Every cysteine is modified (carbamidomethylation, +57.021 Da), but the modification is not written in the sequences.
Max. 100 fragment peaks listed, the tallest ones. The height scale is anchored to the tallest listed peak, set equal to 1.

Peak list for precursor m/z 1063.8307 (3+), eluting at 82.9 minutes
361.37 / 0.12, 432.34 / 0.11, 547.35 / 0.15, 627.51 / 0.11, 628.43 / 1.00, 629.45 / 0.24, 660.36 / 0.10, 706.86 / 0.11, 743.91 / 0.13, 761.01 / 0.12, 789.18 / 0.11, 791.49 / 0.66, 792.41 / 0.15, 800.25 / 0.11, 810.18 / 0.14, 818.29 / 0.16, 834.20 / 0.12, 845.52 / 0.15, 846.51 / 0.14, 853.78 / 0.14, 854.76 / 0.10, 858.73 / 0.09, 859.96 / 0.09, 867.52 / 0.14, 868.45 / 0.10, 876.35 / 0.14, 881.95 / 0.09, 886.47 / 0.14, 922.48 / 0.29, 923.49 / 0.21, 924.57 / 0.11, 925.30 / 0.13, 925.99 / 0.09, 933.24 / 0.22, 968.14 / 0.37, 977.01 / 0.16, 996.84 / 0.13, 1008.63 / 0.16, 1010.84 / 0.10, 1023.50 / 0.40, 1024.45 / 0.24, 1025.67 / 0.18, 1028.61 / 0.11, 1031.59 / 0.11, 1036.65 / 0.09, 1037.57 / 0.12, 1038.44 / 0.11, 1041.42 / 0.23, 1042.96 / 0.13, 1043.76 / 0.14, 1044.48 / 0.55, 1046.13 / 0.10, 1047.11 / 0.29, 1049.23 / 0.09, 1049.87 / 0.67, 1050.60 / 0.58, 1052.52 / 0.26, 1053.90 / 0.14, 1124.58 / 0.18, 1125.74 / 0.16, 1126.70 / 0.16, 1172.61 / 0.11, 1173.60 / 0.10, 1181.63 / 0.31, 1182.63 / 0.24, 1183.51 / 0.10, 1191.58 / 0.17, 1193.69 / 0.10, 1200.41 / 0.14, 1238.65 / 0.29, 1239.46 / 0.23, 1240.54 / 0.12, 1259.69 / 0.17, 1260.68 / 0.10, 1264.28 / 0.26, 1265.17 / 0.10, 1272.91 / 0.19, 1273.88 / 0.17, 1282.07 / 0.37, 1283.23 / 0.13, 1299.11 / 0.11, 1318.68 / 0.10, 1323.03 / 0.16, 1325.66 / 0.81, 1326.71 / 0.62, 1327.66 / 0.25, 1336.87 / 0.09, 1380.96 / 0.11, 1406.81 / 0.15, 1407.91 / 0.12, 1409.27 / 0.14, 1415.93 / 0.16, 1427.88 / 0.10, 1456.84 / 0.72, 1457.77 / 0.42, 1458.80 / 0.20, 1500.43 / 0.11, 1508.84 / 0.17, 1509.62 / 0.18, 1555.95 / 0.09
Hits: no reliable match

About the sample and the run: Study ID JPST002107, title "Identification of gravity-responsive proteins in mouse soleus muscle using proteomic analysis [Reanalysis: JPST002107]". The sample is from Mus musculus. Experimental condition: strain: C57BL/6J; material: soleus muscle; treatment: hypergravity. Enzymatic digestion was performed using trypsin. Acquisition instrument: LTQ Orbitrap Elite. The fragment scans are low resolution (about ±0.5 m/z).